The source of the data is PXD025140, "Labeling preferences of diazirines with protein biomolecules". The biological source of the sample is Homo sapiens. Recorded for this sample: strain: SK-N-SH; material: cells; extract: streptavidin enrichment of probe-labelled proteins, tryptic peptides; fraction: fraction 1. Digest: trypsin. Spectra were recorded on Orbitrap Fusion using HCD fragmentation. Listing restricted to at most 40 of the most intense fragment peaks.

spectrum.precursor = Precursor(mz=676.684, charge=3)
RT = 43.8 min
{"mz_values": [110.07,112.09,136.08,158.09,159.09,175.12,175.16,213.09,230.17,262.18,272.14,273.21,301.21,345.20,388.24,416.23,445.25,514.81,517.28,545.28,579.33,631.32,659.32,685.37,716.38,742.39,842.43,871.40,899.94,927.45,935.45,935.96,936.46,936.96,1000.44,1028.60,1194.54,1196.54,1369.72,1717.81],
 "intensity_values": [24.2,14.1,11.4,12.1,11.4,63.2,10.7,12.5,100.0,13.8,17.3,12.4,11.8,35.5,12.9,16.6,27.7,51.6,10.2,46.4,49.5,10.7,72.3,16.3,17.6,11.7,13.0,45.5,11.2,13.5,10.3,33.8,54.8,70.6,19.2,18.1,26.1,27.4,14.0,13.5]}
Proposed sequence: [+229.1629]-DAENPDEPK[+229.1629]EGVNR
Est. probability: 99%
Also possible: -
Chemical formula: C79[13C]8H140N22[15N]2O31
Theoretical neutral mass: 2027.0325 Da
Intensity explained: 64%
Cleavages seen: 8 of 13
Taxon: Homo sapiens
Order taken from the database: P5-D6, P8-E10, G11-N13
Peak labels: y1+ 175.12, y4+ 445.25, y7+ 1028.60, y7++ 514.81, y8++ 579.33, y10+ 1369.72, y10++ 685.37, y11++ 742.39, y13++ 842.43, b1+ 345.20, b2+ 416.23, b3+ 545.28, b4+ 659.32, b6+ 871.40, b7+ 1000.44, y1-NH3+ 158.09, y2-NH3+ 272.14, a3+ 517.28, a4+ 631.32, internal-PD 213.09, immonium R-NH3 112.09, tag ion 230.17